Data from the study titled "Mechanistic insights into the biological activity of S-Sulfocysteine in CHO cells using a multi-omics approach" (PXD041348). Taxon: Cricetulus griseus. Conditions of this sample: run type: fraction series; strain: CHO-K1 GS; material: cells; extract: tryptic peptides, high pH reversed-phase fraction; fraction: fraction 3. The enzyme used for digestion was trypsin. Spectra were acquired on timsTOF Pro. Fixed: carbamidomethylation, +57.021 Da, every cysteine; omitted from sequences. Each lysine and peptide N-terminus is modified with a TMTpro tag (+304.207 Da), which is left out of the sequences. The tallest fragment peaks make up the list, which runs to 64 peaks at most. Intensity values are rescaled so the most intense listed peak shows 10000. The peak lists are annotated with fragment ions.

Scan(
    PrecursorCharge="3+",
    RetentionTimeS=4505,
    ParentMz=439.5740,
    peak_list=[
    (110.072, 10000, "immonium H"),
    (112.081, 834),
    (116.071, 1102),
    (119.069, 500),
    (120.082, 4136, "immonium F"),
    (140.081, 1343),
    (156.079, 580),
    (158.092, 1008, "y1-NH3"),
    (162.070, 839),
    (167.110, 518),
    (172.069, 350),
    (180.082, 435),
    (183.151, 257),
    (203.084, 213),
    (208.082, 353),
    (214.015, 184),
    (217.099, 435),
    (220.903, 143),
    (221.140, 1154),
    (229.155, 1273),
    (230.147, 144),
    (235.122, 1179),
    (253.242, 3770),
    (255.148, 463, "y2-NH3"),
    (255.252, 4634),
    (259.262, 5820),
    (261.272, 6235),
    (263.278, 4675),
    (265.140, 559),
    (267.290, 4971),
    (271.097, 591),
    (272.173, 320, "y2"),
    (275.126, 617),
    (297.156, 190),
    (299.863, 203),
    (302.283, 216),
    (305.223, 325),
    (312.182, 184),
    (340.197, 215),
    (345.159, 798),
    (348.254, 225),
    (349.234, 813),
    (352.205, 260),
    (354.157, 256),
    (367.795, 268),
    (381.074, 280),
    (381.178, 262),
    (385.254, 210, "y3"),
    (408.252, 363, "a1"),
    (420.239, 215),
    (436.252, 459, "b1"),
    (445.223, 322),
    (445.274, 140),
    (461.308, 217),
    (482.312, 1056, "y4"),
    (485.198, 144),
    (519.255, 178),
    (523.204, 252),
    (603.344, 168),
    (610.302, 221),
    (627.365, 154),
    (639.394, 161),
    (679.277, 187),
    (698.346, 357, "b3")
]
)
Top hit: MFDHPIPR
Assignment confidence: strong
Formula: C54[13C]7H94N14[15N]2O14S | Monoisotopic mass: 1315.7032 Da | Precursor mass error: -2.3 ppm | Share of listed intensity explained: 27% | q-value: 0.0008 | Observed mass: 1315.700 Da